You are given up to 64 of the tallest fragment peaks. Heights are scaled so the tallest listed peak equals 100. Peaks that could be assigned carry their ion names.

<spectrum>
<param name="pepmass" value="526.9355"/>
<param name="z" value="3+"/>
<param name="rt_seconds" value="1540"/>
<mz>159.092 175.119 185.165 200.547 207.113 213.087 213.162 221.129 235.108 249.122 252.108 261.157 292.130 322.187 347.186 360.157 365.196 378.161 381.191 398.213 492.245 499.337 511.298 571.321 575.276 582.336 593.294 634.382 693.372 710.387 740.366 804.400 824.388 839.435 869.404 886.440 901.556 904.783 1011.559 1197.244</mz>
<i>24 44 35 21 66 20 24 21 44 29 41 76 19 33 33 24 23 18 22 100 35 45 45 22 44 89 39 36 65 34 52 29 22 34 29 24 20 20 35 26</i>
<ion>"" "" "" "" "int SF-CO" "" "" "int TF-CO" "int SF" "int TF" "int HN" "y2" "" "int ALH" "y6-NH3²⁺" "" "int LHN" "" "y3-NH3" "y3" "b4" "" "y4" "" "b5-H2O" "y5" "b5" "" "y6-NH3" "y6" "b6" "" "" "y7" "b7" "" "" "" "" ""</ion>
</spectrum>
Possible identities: {"KSFETFEQALHNK": 0.99}
Calculated mass: 1577.7838 Da
Mass error: +0.5 ppm
Intensity explained: 65%
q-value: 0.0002
Residues whose order the peaks leave open: K1-E4, N12-K13

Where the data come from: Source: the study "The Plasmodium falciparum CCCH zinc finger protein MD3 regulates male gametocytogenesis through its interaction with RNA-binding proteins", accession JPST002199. Conditions of this sample: organism: Plasmodium falciparum. Protein cleavage by trypsin. Fragment ions were generated by HCD.